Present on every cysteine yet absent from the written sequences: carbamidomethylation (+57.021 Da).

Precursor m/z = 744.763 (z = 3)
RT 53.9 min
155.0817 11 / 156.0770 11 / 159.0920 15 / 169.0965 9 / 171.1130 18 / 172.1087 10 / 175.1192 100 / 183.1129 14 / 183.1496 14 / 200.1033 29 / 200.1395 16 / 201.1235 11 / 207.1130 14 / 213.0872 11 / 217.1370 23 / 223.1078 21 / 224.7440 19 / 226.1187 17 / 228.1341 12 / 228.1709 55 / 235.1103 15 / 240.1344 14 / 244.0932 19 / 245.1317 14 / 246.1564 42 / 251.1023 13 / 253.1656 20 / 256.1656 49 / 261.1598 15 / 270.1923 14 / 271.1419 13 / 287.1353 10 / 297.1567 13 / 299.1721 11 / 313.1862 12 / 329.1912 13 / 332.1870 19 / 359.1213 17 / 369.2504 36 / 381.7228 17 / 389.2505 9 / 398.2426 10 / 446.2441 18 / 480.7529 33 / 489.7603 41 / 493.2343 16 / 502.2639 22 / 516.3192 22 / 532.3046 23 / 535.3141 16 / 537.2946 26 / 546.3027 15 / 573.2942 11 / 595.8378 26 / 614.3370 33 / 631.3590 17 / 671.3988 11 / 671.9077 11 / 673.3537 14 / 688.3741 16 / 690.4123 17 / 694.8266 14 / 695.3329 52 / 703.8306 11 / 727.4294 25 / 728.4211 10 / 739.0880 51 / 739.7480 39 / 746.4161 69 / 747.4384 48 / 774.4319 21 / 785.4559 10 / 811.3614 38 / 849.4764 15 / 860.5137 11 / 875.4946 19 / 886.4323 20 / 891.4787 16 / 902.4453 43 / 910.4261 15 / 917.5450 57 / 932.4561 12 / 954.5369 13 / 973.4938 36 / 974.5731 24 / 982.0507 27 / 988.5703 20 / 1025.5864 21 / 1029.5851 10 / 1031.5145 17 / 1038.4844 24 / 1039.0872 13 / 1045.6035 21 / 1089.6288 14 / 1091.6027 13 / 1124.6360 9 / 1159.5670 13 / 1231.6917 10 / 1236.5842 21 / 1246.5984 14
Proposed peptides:
- LRGAHQVESLVANLISVNRR 99%
Molecular formula: C95H166N34O28
Share of listed intensity explained: 31%
Precursor neutral mass: 2231.267 Da
Residues whose order the peaks leave open: L1-R2, G3-H5, A12-N13, S16-R19
Assigned peaks: y1 = 175.1192 | b2-17 = 253.1656 | b2 = 270.1923 | int ANL = 299.1721 | b6^2+ = 332.1870 | b7^2+ = 381.7228 | int LVAN = 398.2426 | b8^2+ = 446.2441 | b9-18^2+ = 480.7529 | b9^2+ = 489.7603 | b5 = 535.3141 | b10-18^2+ = 537.2946 | b10^2+ = 546.3027 | b11^2+ = 595.8378 | y5-17 = 614.3370 | y5 = 631.3590 | y12^2+ = 671.3988 | b13^2+ = 688.3741 | y6-17 = 727.4294 | precursor-17^3+ = 739.0880 | y14^2+ = 785.4559 | y15^2+ = 849.4764 | b8 = 891.4787 | y8-17 = 954.5369 | y18^2+ = 982.0507 | y9-17 = 1025.5864 | b19^2+ = 1029.5851 | b10 = 1091.6027 | y10-17 = 1124.6360

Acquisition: Biological source: Streptomyces peucetius subsp. caesius. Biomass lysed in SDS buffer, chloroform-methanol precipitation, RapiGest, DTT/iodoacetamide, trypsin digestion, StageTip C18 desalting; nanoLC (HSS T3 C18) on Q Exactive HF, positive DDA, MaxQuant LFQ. enzyme=trypsin. Instrument = Q Exactive HF; fragmentation = HCD.